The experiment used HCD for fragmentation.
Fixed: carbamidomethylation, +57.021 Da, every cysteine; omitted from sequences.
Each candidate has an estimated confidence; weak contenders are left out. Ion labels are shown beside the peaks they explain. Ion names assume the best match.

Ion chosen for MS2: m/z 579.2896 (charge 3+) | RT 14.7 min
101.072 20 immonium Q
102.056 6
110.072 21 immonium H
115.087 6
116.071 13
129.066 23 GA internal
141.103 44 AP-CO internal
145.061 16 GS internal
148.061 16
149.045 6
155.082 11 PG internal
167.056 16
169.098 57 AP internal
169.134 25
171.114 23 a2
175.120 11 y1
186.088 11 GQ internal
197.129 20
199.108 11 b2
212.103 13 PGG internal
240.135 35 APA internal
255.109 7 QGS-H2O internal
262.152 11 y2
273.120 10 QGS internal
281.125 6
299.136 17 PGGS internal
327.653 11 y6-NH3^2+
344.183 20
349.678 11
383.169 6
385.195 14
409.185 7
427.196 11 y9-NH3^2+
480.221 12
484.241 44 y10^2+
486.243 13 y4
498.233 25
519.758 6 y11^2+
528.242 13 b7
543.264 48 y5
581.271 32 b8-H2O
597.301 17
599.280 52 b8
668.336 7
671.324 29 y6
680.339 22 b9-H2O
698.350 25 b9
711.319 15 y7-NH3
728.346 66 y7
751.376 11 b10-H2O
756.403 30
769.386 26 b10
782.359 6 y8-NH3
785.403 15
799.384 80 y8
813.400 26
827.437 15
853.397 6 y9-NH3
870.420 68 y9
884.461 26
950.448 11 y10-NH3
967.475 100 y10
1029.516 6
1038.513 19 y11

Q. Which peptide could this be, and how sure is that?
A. TPGGSGAAVAPAAGQGSHSR [0.98]

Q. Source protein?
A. Polypeptide N-acetylgalactosaminyltransferase 10 (GALNT10, Q86SR1), residues 39 to 58.

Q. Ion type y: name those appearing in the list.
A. y1, y2, y4, y5, y6, y7, y8, y9, y10 and y11.

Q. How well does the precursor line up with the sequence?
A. The mass error is +4.2 ppm, as the calculated m/z is 579.2872.

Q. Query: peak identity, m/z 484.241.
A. You are looking at y10^2+ at m/z 484.241, which corresponds to the last 10 residues (PAAGQGSHSR), charge 2+.